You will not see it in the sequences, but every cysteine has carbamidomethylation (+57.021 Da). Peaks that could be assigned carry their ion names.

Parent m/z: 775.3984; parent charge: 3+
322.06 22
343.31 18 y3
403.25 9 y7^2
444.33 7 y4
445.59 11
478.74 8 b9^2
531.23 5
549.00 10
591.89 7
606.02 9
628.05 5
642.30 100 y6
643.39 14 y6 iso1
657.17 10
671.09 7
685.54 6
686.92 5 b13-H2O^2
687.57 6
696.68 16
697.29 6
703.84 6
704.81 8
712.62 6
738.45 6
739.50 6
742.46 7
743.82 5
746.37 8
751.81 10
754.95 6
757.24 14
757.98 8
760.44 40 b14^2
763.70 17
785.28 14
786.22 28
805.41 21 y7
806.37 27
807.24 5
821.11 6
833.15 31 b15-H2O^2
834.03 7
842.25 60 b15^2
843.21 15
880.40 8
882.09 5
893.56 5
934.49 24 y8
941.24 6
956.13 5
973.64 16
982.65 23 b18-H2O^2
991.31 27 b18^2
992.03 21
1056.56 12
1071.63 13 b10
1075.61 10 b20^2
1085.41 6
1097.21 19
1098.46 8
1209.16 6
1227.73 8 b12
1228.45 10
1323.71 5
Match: SINKADTLIDGVYQ[Deamidated]YPTTPAR - high, 90%
Error: +1.6 ppm | Matched intensity: 48% | Backbone bonds with an ion: 9 of 20 | From protein: Glycoside hydrolase family 16 protein (M408DRAFT_114310, A0A0C2XKC0) | Location: 208-228

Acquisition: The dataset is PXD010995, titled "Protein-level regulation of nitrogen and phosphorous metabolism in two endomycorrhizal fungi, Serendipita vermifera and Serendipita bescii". The sample was obtained from Serendipita vermifera MAFF 305830. For digestion, trypsin was used. Fragment m/z values are accurate only to about 0.5.